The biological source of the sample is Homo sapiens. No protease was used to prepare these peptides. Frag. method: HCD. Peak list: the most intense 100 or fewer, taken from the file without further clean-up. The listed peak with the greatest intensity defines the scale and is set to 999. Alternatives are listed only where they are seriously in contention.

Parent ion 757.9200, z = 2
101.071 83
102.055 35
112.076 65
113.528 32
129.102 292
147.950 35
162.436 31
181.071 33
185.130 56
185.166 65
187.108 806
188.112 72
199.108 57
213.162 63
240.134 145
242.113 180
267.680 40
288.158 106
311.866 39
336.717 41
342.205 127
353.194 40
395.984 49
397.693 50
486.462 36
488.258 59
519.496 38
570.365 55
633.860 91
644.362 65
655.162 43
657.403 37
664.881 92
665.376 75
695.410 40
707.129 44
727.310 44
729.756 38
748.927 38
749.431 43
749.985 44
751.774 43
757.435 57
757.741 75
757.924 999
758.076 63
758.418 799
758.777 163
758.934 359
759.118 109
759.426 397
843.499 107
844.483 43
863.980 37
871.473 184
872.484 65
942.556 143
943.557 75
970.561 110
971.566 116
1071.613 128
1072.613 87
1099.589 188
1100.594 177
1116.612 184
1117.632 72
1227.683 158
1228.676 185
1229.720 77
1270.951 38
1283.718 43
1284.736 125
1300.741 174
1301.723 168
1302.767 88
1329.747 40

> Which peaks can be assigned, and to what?
187.108 → y2+ +PA
288.158 → y3+ +T
242.113 → b2+ +[+42.0106]-AQ
488.258 → b4+ +FV
644.362 → b5+ +R
871.473 → b7+ +NL
970.561 → b8+ +V
1099.589 → b9+ +E
1227.683 → b10+ +K
664.881 → b11++ +T
942.556 → a8+
748.927 → prec-H2O++
757.924 → prec++
342.205 → internal-LVE
101.071 → Imm-Q
102.055 → Imm-E
188.112 → y2+ 13C
749.431 → prec-H2O++ 13C
758.418 → prec++ 13C
943.557 → a8+ 13C
971.566 → b8+ 13C
1100.594 → b9+ 13C
1228.676 → b10+ 13C

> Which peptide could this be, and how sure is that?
{"[+42.0106]-AQFVRNLVEKTPA": 0.99}